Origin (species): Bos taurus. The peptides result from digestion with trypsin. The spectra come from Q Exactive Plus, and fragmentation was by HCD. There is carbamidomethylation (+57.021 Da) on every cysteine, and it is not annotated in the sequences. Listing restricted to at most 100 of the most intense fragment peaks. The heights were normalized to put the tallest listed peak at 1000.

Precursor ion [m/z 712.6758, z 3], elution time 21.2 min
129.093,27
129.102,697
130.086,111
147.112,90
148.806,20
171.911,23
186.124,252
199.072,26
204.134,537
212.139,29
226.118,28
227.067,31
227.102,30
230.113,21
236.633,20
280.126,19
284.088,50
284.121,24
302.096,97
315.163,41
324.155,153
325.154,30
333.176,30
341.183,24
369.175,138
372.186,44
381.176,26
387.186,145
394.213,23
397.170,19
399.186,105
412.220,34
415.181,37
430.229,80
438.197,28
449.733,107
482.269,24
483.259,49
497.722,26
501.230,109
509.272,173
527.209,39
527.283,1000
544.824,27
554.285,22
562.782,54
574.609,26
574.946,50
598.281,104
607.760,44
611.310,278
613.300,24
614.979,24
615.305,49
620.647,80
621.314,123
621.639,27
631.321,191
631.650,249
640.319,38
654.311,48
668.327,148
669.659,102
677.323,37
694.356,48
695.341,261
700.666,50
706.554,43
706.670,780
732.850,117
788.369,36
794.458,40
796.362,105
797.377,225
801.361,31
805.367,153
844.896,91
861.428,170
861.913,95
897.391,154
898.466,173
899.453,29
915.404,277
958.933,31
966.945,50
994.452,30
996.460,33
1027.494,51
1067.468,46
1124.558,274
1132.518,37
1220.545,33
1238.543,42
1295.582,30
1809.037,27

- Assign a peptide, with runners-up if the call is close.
  EDGLKEEGGPPEGKGEPPEGK
Probability: 99%

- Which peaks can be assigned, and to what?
  129.102 → y1-H2O
130.086 → y1-NH3
147.112 → y1
186.124 → y2-H2O
204.134 → y2
227.067 → b2-H2O
227.102 → internal PE
284.088 → b3-H2O
284.121 → internal PEG
302.096 → b3
315.163 → y3-H2O
324.155 → internal PPE
333.176 → y3
372.186 → internal EGKG
381.176 → internal GPPE
387.186 → a4
397.170 → b4-H2O
412.220 → y4-H2O
415.181 → b4
430.229 → y4
449.733 → y9^2+
497.722 → b10-H2O^2+
509.272 → y5-H2O
527.283 → y5
562.782 → y11^2+
598.281 → internal PEGKGE
611.310 → y12^2+
631.321 → y19^3+
631.650 → y19^3+ 13C
654.311 → b6-H2O
668.327 → y14^2+
669.659 → y20^3+
695.341 → y7-H2O
706.670 → precursor-H2O^3+
732.850 → y15^2+
788.369 → y16-H2O^2+
796.362 → b16-H2O^2+
797.377 → y16^2+
801.361 → b7
805.367 → b16^2+
844.896 → b17-H2O^2+
861.428 → y17^2+
897.391 → b9-H2O
898.466 → y9
915.404 → b9
966.945 → b19^2+
994.452 → b10-H2O
1027.494 → y10
1124.558 → y11
1220.545 → b12-H2O
1238.543 → b12
1295.582 → b13